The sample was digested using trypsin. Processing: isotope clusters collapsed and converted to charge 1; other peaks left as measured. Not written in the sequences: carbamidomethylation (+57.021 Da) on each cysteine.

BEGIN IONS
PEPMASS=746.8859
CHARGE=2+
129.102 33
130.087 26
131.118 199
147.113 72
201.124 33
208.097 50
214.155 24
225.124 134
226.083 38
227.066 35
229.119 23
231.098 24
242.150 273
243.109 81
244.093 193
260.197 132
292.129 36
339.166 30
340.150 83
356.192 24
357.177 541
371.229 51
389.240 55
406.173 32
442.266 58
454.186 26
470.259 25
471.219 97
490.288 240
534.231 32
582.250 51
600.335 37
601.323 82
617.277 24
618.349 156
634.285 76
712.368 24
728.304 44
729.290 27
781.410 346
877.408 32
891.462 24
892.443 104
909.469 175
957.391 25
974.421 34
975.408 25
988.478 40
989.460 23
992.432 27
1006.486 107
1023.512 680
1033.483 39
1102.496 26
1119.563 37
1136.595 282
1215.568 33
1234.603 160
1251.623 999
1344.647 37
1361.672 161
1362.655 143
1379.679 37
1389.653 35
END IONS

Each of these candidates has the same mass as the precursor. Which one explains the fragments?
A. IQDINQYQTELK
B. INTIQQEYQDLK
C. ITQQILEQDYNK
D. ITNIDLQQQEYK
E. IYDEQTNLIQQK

A, that is, IQDINQYQTELK. The b and y ion matches total 15 for A, 4 for B, 2 for C, 3 for D and 2 for E.

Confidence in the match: 99%
Assignments:
147.113	y(1)
260.197	y(2)
389.240	y(3)
490.288	y(4)
618.349	y(5)
781.410	y(6)
909.469	y(7)
1023.512	y(8)
1136.595	y(9)
1251.623	y(10)
1379.679	y(11)
242.150	b(2)
357.177	b(3)
470.259	b(4)
712.368	b(6)
129.102	y(1)-H2O
130.087	y(1)-NH3
371.229	y(3)-H2O
600.335	y(5)-H2O
601.323	y(5)-NH3
891.462	y(7)-H2O
892.443	y(7)-NH3
1006.486	y(8)-NH3
1119.563	y(9)-NH3
1234.603	y(10)-NH3
1361.672	y(11)-H2O
1362.655	y(11)-NH3
225.124	b(2)-NH3
339.166	b(3)-H2O
340.150	b(3)-NH3
1215.568	b(10)-H2O
214.155	a(2)
442.266	a(4)
201.124	internal DI-CO
229.119	internal DI
231.098	internal TE
243.109	internal NQ
244.093	internal QD
292.129	internal QY
356.192	internal INQ
406.173	internal NQY
471.219	internal QDIN
534.231	internal NQYQ